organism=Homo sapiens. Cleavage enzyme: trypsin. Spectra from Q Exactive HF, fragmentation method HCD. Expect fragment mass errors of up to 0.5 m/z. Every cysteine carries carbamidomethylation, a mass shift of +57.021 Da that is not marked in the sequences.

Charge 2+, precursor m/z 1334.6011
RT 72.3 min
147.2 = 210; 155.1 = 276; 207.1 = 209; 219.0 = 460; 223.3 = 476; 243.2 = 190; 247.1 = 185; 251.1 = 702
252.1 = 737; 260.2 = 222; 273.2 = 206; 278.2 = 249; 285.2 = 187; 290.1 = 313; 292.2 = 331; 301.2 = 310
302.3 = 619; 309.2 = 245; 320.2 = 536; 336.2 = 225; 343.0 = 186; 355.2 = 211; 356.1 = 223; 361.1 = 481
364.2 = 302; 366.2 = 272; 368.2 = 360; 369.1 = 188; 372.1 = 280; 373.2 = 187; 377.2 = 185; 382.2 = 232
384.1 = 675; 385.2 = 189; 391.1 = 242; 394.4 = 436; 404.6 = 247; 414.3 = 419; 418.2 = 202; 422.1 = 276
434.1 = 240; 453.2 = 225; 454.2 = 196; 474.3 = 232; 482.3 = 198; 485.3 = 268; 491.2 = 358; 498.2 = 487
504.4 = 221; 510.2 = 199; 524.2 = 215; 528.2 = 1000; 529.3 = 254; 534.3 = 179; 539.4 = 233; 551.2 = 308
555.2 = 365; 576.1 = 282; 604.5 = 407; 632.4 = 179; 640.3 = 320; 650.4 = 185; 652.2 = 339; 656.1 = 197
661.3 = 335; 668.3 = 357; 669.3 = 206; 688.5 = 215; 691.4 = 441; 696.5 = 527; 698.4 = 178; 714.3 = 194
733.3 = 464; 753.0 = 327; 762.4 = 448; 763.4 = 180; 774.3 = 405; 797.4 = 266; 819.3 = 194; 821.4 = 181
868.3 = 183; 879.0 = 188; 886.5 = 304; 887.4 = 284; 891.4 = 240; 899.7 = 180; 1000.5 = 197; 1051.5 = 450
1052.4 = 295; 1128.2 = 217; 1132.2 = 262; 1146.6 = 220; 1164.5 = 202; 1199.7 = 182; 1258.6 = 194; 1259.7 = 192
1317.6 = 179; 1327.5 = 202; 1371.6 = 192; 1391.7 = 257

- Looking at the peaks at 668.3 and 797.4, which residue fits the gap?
  Here the gap is 129.1, a match for glutamate (E) with its residue mass of 129.0.

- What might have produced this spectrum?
  M(ox)VHNGIEYGDMQLICEAYHLMK
Certainty: 99%

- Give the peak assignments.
  147.2 (y1), 219.0 (a2), 247.1 (b2), 260.2 (y2-H2O), 278.2 (y2), 356.1 (a3), 366.2 (b3-H2O), 384.1 (b3), 385.2 (b3 13C), 391.1 (y3), 498.2 (b4), 528.2 (y4), 529.3 (y4 13C), 555.2 (b5), 640.3 (a6), 668.3 (b6), 669.3 (b6 13C), 691.4 (y5), 696.5 (b12 2+), 753.0 (b13 2+), 762.4 (y6), 763.4 (y6 13C), 797.4 (b7), 891.4 (y7), 1000.5 (b9-NH3), 1051.5 (y8), 1052.4 (y8 13C), 1164.5 (y9), 1391.7 (b12)

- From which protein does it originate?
  6-phosphogluconate dehydrogenase, decarboxylating (PGD, P52209), residues 185 to 206.

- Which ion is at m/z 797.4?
  m/z: 797.4 | Ion: b7 | Description: the first 7 residues (MVHNGIE), charge 1+

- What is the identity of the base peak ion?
  The identity of the m/z 528.2 peak is y4: the last 4 residues (HLMK), charge 1+.